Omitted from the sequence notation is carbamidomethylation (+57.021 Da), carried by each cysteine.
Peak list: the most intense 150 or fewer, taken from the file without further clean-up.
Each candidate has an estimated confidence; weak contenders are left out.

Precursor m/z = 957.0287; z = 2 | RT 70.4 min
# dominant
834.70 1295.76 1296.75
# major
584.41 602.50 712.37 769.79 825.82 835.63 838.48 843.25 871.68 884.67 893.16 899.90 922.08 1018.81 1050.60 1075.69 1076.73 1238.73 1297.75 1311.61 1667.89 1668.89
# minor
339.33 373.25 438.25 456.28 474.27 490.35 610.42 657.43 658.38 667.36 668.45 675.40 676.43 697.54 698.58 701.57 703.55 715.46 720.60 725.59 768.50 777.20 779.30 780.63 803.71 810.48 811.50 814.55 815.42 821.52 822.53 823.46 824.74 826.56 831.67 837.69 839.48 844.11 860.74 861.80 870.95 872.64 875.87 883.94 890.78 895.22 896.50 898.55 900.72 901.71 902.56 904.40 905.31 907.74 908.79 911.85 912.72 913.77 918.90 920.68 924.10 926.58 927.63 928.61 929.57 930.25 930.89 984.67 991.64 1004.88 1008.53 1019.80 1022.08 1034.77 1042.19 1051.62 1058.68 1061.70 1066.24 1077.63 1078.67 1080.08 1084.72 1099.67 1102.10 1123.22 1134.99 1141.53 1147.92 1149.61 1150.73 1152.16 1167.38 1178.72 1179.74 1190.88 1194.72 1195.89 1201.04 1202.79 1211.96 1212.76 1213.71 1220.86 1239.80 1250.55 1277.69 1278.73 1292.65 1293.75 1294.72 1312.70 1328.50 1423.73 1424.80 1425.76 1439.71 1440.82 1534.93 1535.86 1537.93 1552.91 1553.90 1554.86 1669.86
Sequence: DIFNKGYGFGLVKLDVK (0.99)
Theoretical neutral mass: 1912.0458 Da | Bond coverage: 15 of 16 | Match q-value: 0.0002 | Species: Gallus gallus
Interpreted peaks: 456.28 [y4-H2O+], 474.27 [y4+], 490.35 [b4+], 584.41 [y5-H2O+], 602.50 [y5+], 657.43 [b6-H2O+], 658.38 [b6-NH3+], 675.40 [b6+], 701.57 [y6+], 720.60 [b13++], 810.48 [a7+], 814.55 [y7+], 821.52 [b7-NH3+], 834.70 [b15++], 838.48 [b7+], 839.48 [b7+ M+1], 843.25 [y15++], 871.68 [y8+], 872.64 [y8+ M+1], 899.90 [y16++], 1018.81 [y9+], 1019.80 [y9+ M+1], 1058.68 [y10-NH3+], 1075.69 [y10+], 1076.73 [y10+ M+1], 1099.67 [b10+], 1194.72 [b11-H2O+], 1238.73 [y11+], 1239.80 [y11+ M+1], 1293.75 [b12-H2O+], 1294.72 [b12-NH3+], 1295.76 [y12+], 1296.75 [y12+ M+1], 1311.61 [b12+], 1312.70 [b12+ M+1], 1423.73 [y13+], 1424.80 [y13+ M+1], 1439.71 [b13+], 1440.82 [b13+ M+1], 1534.93 [b14-H2O+], 1535.86 [b14-NH3+], 1537.93 [y14+], 1552.91 [b14+], 1667.89 [b15+], 1668.89 [b15+ M+1]

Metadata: The sample comes from Gallus gallus. Experimental condition: material: spermatozoa. Proteolysis was carried out with trypsin. MS/MS acquired on LTQ Orbitrap Velos. The fragment scans are low resolution (about ±0.5 m/z).